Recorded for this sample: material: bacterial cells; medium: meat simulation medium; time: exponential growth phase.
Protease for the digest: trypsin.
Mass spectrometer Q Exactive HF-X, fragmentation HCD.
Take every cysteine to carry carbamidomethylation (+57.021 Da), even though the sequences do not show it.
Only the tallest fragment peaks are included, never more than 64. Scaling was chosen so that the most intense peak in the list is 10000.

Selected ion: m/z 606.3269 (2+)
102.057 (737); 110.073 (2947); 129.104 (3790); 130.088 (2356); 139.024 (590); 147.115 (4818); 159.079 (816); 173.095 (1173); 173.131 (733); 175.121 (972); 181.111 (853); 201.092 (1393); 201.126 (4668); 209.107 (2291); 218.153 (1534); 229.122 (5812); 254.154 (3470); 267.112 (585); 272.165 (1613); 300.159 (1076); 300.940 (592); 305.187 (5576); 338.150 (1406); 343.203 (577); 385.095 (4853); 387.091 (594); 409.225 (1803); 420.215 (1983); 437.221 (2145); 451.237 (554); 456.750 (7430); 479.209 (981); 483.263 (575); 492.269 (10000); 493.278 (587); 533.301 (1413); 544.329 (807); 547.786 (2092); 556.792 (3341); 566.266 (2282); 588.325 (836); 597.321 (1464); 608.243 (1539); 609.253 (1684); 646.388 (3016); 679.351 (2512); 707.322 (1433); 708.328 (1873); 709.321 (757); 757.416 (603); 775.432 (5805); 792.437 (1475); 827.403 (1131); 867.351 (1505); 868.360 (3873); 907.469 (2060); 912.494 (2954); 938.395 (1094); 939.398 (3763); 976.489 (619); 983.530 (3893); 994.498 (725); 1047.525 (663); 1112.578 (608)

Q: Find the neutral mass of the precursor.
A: Computed: 1210.639 Da. Method: (m/z − 1.00728) × 2.

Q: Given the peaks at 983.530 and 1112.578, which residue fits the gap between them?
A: A difference of 129.048 is observed; it matches glutamate (E), residue mass 129.043.

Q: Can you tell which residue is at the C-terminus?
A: K, lysine.

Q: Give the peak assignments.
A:
102.057  Imm-E
110.073  Imm-H
129.104  y1-H2O
130.088  y1-NH3
147.115  y1
159.079  int. SA
173.095  int. EA-CO
181.111  int. AH-CO
201.092  int. EA
201.126  a2
209.107  int. AH
218.153  y2
229.122  b2
267.112  int. HE
272.165  a3
300.159  b3
305.187  y3
338.150  int. EAH
409.225  a4
420.215  y4
437.221  b4
451.237  int. AHEL
456.750  y8^2
483.263  y9-H2O^2
492.269  y9^2
533.301  y5
547.786  y10-H2O^2
556.792  y10^2
566.266  b5
597.321  precursor-H2O^2
646.388  y6
679.351  b6
757.416  y7-H2O
775.432  y7
792.437  b7
907.469  b8
912.494  y8
976.489  b9-H2O
983.530  y9
994.498  b9
1047.525  b10-H2O
1112.578  y10

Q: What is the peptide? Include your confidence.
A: VEAHELIDSAK
Estimated confidence: firm

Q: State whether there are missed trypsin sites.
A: No missed cleavages.